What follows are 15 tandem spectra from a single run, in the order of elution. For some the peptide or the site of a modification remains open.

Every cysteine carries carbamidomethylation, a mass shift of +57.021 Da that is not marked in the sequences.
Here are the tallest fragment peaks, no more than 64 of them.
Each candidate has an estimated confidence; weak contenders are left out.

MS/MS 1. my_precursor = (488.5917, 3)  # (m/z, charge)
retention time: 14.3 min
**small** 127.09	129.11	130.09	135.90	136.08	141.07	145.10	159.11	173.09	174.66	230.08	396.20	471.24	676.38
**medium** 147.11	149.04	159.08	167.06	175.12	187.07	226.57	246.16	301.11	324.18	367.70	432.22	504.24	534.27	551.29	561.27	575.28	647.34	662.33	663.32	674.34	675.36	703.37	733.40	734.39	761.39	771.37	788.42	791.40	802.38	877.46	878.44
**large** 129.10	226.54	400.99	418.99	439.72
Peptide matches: {"RFTEQVKAEEAR": "99%"}
PTMs: none
Fragment ions: 575.28 = y5, 175.12 = y1, 246.16 = y2, 662.33 = b5, 733.40 = a6, 761.39 = b6, 534.27 = b4, 703.37 = y6, 504.24 = y4, 129.11 = a1

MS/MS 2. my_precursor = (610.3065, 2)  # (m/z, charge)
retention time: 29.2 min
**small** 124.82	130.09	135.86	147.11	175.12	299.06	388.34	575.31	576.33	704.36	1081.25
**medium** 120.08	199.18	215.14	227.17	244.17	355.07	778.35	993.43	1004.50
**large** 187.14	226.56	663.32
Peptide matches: {"LLSQDPNNYR": "90%"}
PTMs: none
Fragment ions: 663.32 = y5, 993.43 = y8, 199.18 = a2, 778.35 = y6, 227.17 = b2, 175.12 = y1

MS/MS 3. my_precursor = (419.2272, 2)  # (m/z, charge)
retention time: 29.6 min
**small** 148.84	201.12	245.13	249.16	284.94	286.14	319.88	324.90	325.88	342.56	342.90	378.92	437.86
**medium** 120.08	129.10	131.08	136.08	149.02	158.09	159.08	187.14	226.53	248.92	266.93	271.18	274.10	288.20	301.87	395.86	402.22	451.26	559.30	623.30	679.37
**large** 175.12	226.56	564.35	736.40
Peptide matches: {"TGDLYIR": "99%"}
PTMs: none
Fragment ions: 175.12 = y1, 736.40 = y6, 564.35 = y4, 679.37 = y5, 451.26 = y3, 131.08 = a2, 159.08 = b2, 274.10 = b3, 136.08 = imm. Y, 288.20 = y2, 158.09 = y1-NH3, 271.18 = y2-NH3

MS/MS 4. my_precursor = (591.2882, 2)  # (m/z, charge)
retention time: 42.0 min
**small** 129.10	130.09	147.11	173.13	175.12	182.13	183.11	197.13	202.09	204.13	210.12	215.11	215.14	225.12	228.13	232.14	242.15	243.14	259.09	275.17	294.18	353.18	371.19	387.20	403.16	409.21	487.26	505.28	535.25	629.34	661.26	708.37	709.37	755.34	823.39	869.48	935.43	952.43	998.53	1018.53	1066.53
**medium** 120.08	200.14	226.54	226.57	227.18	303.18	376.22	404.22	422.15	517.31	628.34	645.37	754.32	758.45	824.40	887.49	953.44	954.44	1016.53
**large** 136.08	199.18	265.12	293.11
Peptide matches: {"QVSLSEEDFK": "90%"}
PTMs: none
Fragment ions: 954.44 = y8, 120.08 = imm. F, 754.32 = y6, 200.14 = a2, 294.18 = y2, 129.10 = y1-H2O, 147.11 = y1, 130.09 = y1-NH3, 228.13 = b2, 210.12 = b2-H2O, 409.21 = y3
Another precursor seems to contribute: YEELQITAGR (2+, m/z 590.30): 175.12 = y1, 232.14 = y2, 293.11 = b2, 303.18 = y3, 404.22 = y4, 422.15 = b3, 517.31 = y5, 645.37 = y6, 758.45 = y7, 887.49 = y8, 1016.53 = y9

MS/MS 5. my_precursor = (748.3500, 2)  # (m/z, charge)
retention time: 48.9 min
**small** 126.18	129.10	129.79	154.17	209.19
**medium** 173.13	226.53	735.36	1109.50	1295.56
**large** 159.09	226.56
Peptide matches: {"SLWSSEATVDDSAK": "60%"}
Fragment ions: 159.09 = imm. W, 173.13 = a2, 1109.50 = y11, 1295.56 = y12, 735.36 = y7, 129.10 = y1-H2O

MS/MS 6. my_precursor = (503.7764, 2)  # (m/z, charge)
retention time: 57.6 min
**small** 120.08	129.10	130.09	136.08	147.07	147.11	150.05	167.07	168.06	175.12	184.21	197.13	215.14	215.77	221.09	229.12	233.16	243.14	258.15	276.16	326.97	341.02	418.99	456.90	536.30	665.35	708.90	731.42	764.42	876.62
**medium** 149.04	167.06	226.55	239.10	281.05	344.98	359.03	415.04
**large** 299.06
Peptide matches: {"ELVEFIEK": "90%"}
PTMs: none
Fragment ions: 120.08 = imm. F, 215.14 = a2, 129.10 = y1-H2O, 764.42 = y6, 147.11 = y1, 665.35 = y5, 536.30 = y4, 276.16 = y2, 258.15 = y2-H2O, 243.14 = b2, 130.09 = y1-NH3

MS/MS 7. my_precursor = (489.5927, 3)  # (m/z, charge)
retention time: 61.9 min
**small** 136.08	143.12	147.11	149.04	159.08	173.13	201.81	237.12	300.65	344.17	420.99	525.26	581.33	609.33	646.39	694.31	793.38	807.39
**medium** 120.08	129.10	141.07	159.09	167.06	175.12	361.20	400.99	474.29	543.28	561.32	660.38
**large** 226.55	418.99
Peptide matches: {"TYKDEGLVSLWR": "99%"}
PTMs: none
Fragment ions: 561.32 = y4, 660.38 = y5, 175.12 = y1, 159.09 = imm. W, 361.20 = y2, 474.29 = y3, 807.39 = b7, 344.17 = y2-NH3, 136.08 = imm. Y, 694.31 = b6, 237.12 = a2

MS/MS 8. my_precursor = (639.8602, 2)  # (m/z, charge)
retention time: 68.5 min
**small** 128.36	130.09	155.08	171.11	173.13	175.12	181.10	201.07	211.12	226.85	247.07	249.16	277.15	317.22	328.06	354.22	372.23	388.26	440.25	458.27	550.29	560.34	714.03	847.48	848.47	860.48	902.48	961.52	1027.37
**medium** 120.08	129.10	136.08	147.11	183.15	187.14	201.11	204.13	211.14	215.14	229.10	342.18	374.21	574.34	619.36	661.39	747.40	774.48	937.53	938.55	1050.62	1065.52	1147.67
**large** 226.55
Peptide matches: {"MPIYITATALGK": "99%"}
PTMs: none
Fragment ions: 937.53 = y9, 342.18 = b3, 129.10 = y1-H2O, 774.48 = y8, 661.39 = y7, 136.08 = imm. Y, 374.21 = internal PIY, 204.13 = y2, 201.11 = a2, 229.10 = b2, 1050.62 = y10, 147.11 = y1, 574.34 = y11^2, 1147.67 = y11, 560.34 = y6, 317.22 = y3, 388.26 = y4, 130.09 = y1-NH3

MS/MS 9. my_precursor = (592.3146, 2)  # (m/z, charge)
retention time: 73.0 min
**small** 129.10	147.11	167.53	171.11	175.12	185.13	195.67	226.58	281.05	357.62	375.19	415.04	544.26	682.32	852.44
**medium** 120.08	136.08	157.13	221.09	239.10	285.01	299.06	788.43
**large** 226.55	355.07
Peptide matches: {"ALFGLTVM[+15.9949]GMK": "50%", "ALFGLTVMGM[+15.9949]K": "35%"}
Too few site-determining ions to place the modification firmly.
Fragment ions (top candidate): 120.08 = imm. F, 157.13 = a2, 788.43 = y8-CH4SO, 682.32 = y6, 185.13 = b2, 129.10 = y1-H2O, 852.44 = y8, 147.11 = y1

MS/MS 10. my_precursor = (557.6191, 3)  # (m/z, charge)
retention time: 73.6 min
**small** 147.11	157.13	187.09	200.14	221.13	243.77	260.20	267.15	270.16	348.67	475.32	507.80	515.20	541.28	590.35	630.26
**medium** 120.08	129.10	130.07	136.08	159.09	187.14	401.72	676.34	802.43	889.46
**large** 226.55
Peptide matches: {"ITFFSWSPDDSKIK": "90%"}
PTMs: none
Fragment ions: 120.08 = imm. F, 159.09 = imm. W, 802.43 = y7, 187.14 = a2, 889.46 = y8, 129.10 = y1-H2O, 401.72 = y7^2, 147.11 = y1, 475.32 = y4, 590.35 = y5, 260.20 = y2

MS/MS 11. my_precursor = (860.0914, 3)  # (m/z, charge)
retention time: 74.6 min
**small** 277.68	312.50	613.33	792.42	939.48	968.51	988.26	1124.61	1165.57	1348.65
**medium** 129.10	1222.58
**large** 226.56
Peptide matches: {"IRPTEEELKEMGPEFNELFNR": "90%"}
PTMs: none
Fragment ions: 1222.58 = y10, 1165.57 = y9, 968.51 = b8, 613.33 = b10^2, 939.48 = y7

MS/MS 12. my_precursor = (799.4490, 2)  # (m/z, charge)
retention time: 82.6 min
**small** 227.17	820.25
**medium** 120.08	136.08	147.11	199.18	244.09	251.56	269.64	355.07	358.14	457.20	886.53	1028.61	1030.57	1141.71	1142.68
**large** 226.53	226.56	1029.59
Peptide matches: {"DQNVLAAQTIANIVK": "90%"}
PTMs: none
Fragment ions: 244.09 = b2, 358.14 = b3, 457.20 = b4, 1028.61 = y10, 147.11 = y1

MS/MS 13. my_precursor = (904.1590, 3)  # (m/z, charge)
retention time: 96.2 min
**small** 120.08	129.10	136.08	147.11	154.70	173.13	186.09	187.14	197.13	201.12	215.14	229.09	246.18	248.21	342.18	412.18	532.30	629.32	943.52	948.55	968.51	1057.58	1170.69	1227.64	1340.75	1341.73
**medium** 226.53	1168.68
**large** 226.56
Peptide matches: {"GQNNLAFASLLQLGDPKPCVDLLVK": "45%", "GQNNLAFASLLQIGDPKPCVDLLVK": "45%"}
Leucine and isoleucine cannot be told apart here.
Fragment ions (top candidate): 1168.68 = y10, 943.52 = y8, 1340.75 = y12, 186.09 = b2, 129.10 = y1-H2O, 147.11 = y1, 246.18 = y2, 120.08 = imm. F

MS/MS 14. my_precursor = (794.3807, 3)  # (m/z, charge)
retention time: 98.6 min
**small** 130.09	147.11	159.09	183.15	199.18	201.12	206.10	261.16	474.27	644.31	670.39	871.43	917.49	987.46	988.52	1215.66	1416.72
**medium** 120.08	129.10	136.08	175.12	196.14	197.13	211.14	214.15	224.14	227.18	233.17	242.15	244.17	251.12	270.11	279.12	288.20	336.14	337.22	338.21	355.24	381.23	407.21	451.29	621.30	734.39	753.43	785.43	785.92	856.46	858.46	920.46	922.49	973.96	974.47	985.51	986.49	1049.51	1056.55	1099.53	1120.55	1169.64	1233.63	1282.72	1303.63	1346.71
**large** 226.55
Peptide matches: {"MFGVPGDFNLGFLDFVEDHPK": "99%"}
PTMs: none
Fragment ions: 336.14 = b3, 120.08 = imm. F, 251.12 = a2, 279.12 = b2, 1303.63 = y11, 129.10 = y1-H2O, 974.47 = y17^2+i, 381.23 = y3, 973.96 = y17^2, 270.11 = internal PGD, 244.17 = y2, 1099.53 = y9, 871.43 = y7, 644.31 = internal PGDFNL, 147.11 = y1, 1416.72 = y12, 130.09 = y1-NH3

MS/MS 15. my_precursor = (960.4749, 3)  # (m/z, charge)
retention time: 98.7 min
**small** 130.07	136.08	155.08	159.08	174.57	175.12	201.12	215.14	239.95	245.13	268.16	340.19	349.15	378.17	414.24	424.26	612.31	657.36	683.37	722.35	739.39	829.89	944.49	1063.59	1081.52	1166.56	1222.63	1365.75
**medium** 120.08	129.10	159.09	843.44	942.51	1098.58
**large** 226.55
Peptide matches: {"TDGTPWQWDLWQPGLGVVDVTNPAAR": "60%"}
Fragment ions: 942.51 = y9, 159.09 = imm. W, 843.44 = y8, 1098.58 = y11, 1365.75 = y14, 175.12 = y1, 683.37 = y14^2, 414.24 = y4, 424.26 = internal PGLGV, 268.16 = internal PGL, 612.31 = y6-NH3

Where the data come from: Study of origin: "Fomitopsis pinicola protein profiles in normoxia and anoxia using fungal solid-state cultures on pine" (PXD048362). Sample: Fomitopsis pinicola. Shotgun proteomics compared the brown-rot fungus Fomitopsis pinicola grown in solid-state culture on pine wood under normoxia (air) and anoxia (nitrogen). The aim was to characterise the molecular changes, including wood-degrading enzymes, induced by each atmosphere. Cleavage enzyme: trypsin. The measurements were made on Orbitrap Exploris 480.